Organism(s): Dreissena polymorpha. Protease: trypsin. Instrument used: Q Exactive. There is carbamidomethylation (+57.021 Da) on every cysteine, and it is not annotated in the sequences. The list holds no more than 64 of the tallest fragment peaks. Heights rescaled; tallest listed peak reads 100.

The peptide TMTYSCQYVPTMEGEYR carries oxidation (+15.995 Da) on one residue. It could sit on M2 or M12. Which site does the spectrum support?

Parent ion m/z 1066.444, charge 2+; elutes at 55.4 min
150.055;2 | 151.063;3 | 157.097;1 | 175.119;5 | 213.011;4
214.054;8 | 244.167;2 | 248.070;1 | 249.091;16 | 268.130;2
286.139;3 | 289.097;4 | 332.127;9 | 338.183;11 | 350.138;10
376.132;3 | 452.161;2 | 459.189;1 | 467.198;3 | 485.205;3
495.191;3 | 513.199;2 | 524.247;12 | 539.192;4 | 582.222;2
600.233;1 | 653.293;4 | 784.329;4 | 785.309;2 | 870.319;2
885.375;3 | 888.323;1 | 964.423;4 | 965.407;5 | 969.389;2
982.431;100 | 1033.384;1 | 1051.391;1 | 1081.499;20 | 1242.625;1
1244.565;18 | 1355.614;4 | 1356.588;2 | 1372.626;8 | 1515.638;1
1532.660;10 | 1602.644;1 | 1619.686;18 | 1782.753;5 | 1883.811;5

The site is M2, that is, TM[Oxidation]TYSCQYVPTMEGEYR. The evidence from y8 at 982.431, y9 at 1081.499 and y10 at 1244.565 fits M2 and not M12.

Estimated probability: 99%
Labelled peaks:
mz,ion
175.119,y1
248.070,int SC
249.091,b2
286.139,b3-CH4SO
289.097,int CQ
332.127,b3-H2O
338.183,y2
350.138,b3
376.132,int SCQ
452.161,int CQY
459.189,int PTME
485.205,a4
495.191,b4-H2O
513.199,b4
524.247,y4
539.192,int YSCQ
582.222,b5-H2O
600.233,b5
653.293,y5
784.329,y6
870.319,b7-H2O
885.375,y7
888.323,b7
964.423,y8-H2O
965.407,y8-NH3
982.431,y8
1033.384,b8-H2O
1051.391,b8
1081.499,y9
1244.565,y10
1372.626,y11
1515.638,y12-NH3
1532.660,y12
1602.644,y13-NH3
1619.686,y13
1782.753,y14
1883.811,y15